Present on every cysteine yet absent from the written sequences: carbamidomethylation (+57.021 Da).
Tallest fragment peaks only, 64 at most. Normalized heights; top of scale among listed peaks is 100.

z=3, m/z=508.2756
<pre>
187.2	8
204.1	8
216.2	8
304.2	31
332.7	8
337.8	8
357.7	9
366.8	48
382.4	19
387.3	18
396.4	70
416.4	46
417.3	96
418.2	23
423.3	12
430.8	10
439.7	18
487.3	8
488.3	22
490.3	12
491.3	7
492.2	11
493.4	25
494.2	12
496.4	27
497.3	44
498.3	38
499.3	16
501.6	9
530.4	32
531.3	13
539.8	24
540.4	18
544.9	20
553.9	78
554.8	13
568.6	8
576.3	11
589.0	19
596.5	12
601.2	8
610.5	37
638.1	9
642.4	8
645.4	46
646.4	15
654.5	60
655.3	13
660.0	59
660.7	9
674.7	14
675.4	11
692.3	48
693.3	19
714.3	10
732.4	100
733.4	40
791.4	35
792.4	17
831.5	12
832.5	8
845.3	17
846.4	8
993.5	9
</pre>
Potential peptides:
#1 SKFESLVSDLIER: 0.99
Formula: C67H111N17O23
Precursor mass error: +0.7 ppm
Matched intensity: 69%
Cleavages seen: 8 of 12
Source protein: Uncharacterized protein (KP509_08G030000, A0A8T2UF86)
Protein positions: 360-372
Neutral mass: 1521.805 Da
Stretches of unproven order: S1-K2, F3-E4, S5-L6, E12-R13
Peak identities:
216.2  b(2)
304.2  y(2)
337.8  b(6)-H2O++
366.8  y(6)++
387.3  b(7)-H2O++
396.4  b(7)++
416.4  y(7)++
417.3  y(3)
418.2  y(3) isotope
430.8  b(8)-H2O++
439.7  b(8)++
488.3  b(9)-H2O++
492.2  b(4)
497.3  b(9)++
530.4  y(4)
531.3  y(4) isotope
544.9  b(10)-H2O++
553.9  b(10)++
610.5  b(11)++
645.4  y(5)
646.4  y(5) isotope
654.5  y(11)++
692.3  b(6)
693.3  b(6) isotope
714.3  y(6)-H2O
732.4  y(6)
733.4  y(6) isotope
791.4  b(7)
792.4  b(7) isotope
831.5  y(7)
832.5  y(7) isotope
993.5  b(9)

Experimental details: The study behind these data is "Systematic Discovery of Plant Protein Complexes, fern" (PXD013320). The sample was taken from Ceratopteris richardii. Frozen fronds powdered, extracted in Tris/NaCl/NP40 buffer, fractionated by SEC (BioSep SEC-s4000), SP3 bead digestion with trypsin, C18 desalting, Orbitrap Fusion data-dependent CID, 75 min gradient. Sample details: run type: fraction series; material: frond extract; extract: native extract, size exclusion chromatography. enzyme=trypsin. Instrument = Orbitrap Fusion. MS2 resolution: low (0.5 m/z tolerance).